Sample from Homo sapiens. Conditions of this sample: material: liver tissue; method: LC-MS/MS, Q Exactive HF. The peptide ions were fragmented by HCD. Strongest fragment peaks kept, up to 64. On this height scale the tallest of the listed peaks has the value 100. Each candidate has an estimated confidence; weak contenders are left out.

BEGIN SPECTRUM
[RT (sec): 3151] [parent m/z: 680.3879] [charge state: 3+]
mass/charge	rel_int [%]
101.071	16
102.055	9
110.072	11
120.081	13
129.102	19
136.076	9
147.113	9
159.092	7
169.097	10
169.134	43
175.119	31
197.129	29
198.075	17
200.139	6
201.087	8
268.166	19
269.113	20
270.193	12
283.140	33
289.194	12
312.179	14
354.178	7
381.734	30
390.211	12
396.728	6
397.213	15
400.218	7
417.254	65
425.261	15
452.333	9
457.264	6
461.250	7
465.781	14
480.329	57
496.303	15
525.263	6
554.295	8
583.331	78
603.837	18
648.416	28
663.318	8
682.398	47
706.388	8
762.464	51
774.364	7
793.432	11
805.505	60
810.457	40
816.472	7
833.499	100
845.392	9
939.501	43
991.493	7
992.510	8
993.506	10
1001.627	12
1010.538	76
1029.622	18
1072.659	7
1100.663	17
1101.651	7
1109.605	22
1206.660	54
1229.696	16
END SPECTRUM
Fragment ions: 101.071 imm. Q, 102.055 imm. E, 110.072 imm. H, 169.097 int(PA), 169.134 int(PV-CO), 175.119 y1, 197.129 int(PV), 201.087 int(AE), 268.166 int(APV), 270.193 b2, 283.140 int(PAN), 289.194 b5++, 312.179 y2, 354.178 int(PANA), 381.734 b7++, 396.728 y7-H2O++, 417.254 b8++, 425.261 y3, 452.333 a4, 457.264 b9-NH3++, 461.250 y8-H2O++, 465.781 b9++, 480.329 b4, 496.303 y4, 583.331 y5, 603.837 y11++, 648.416 b6, 682.398 y6, 762.464 b7, 793.432 y7-NH3, 805.505 a8, 810.457 y7, 816.472 b8-NH3, 833.499 b8, 939.501 y8, 993.506 y9-NH3, 1001.627 a10, 1010.538 y9, 1029.622 b10, 1072.659 a11, 1100.663 b11, 1109.605 y10, 1206.660 y11, 1229.696 b12
Proposed sequence: RIPLPANAPVAEQVSALHR
Posterior probability: 99%
PTMs: none | Theoretical neutral mass: 2038.1436 Da | Explained intensity: 85% | Taxon: Homo sapiens | Measured neutral mass: 2038.142 Da | Residues the ladder does not order: R1-I2, P3-L4